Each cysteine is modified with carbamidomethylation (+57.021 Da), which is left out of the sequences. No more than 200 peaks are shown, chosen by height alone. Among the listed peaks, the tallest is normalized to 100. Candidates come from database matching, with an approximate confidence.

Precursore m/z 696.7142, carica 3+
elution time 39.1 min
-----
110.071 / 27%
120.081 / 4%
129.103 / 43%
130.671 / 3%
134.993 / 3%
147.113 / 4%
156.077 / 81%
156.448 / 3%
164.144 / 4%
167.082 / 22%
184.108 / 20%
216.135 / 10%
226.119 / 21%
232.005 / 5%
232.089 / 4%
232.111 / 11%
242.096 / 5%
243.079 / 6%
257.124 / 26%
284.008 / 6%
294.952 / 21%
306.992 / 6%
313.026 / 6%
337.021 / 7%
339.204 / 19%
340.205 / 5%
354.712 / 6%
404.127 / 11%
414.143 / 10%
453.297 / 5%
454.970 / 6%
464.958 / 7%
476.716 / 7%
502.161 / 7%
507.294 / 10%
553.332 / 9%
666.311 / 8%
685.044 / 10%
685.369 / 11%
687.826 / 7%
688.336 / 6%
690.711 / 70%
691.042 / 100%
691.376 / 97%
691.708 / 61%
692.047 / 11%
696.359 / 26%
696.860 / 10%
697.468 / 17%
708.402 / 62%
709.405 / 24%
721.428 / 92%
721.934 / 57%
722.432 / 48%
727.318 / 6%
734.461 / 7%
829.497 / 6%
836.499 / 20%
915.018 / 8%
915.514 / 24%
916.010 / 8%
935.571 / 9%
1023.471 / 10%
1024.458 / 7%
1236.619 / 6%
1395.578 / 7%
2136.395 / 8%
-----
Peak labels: 691.042 p-17(3+); 691.376 p-17(3+)+i; 721.428 y13(2+); 156.077 y1; 690.711 p-18(3+); 708.402 y6; 691.708 p-17(3+)+2i; 721.934 y13(2+)+i; 722.432 y13(2+)+2i; 110.071 Imm-H; 257.124 y2; 709.405 y6+i; 226.119 int(PQ); 836.499 y7; 339.204 int(PQI); 692.047 p-17(3+)+3i; 232.111 a2; 216.135 int(SK); 414.143 b4-18; 507.294 int(PPQAI); 553.332 int(PQILT); 935.571 y8; 915.018 y17(2+); 476.716 b9-17(2+); 502.161 b5-17; 243.079 b2-17; 242.096 b2-18; 340.205 int(PQI)+i
Assignment: QMGDSKPPQAIVKPQILTH [strong, 90%]
Modifications: none | Chemical formula: C92H154N26O27S | Calculated monoisotopic mass: 2087.1197 Da | Share of listed intensity explained: 71% | Backbone bonds with an ion: 7 of 18 | Organism: Homo sapiens

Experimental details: The origin of the sample is Homo sapiens. Fragmentation used: HCD.